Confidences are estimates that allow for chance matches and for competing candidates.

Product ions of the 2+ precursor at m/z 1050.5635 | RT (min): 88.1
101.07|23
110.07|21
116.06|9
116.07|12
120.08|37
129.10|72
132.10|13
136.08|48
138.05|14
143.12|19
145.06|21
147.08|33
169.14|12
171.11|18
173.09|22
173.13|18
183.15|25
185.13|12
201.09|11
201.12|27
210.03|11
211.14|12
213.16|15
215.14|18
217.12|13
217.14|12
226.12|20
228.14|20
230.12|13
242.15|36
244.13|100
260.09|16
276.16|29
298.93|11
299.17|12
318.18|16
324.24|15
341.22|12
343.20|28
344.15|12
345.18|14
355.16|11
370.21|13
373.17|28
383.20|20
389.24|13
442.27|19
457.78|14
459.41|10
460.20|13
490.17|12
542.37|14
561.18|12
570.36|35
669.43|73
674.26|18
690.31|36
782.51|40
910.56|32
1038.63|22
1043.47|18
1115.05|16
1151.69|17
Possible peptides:
1. KVTQIVLQQLDDASGDISGL: 90%
Modified residues: none; Precursor mass error: +0.7 ppm; Share of listed intensity explained: 32%; Stretches of unproven order: K1-I5, D11-D16, S18-G19
Interpreted peaks: 669.43 b6, 782.51 b7, 570.36 b5, 910.56 b8, 276.16 y3, 373.17 internal-SGDI, 343.20 internal-TQI, 101.07 Imm-Q, 1038.63 b9, 171.11 y2-H2O, 1151.69 b10, 260.09 internal-SGD, 542.37 a5, 132.10 y1, 389.24 y4, 211.14 b2-NH3, 341.22 internal-QIV, 344.15 internal-LDD

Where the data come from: Sample: Marchantia polymorpha. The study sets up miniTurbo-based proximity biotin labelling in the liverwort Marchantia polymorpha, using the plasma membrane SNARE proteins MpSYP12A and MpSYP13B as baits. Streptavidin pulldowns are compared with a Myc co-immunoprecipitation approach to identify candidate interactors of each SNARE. The proteins were cleaved with trypsin. The peptide ions were fragmented by HCD; the mass spectrometer was Q Exactive.